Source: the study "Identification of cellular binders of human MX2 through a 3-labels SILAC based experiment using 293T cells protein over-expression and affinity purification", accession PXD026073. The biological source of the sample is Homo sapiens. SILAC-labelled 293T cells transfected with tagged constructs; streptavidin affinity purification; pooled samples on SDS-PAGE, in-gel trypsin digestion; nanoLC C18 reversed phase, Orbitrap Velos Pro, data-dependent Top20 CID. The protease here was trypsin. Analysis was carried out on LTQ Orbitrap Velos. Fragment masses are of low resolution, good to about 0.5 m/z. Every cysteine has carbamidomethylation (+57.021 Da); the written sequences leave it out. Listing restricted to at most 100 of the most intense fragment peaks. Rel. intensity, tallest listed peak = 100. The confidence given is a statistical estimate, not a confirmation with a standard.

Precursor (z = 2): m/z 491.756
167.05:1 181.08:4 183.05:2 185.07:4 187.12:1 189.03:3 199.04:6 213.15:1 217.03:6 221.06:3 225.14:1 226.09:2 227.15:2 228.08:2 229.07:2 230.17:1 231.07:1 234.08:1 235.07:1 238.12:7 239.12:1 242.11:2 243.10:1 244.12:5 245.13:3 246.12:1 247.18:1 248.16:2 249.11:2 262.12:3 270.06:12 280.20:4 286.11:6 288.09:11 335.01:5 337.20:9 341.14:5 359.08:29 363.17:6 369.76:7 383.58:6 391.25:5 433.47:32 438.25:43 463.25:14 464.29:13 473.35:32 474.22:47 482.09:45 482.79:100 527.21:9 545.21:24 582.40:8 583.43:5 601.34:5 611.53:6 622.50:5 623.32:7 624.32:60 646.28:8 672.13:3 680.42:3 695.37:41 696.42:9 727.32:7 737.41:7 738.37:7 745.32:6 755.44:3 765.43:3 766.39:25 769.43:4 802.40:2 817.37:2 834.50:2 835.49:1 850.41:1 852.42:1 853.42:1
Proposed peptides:
1. DTAAWTVGR[Label:13C(6)]	almost certain
Mods: a heavy SILAC label on R9
Molecular formula: C36[13C]6H65N13O14
Intensity explained: 56%
Bonds covered: 7 of 8
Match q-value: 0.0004
Species: Homo sapiens
Residues whose order the peaks leave open: D1-T2
Peak assignments:
y1+: 181.08
a2+: 189.03
b2-H2O+: 199.04
b2+: 217.03
y2-NH3+: 221.06
y2+: 238.12
b3-H2O+: 270.06
b3+: 288.09
y3+: 337.20
b4-H2O+: 341.14
b4+: 359.08
y4+: 438.25
precursor-H2O++: 482.79
b5-H2O+: 527.21
b5+: 545.21
y5+: 624.32
b6+: 646.28
y6+: 695.37
y6+ isotope: 696.42
b7-H2O+: 727.32
b7+: 745.32
y7+: 766.39
b8+: 802.40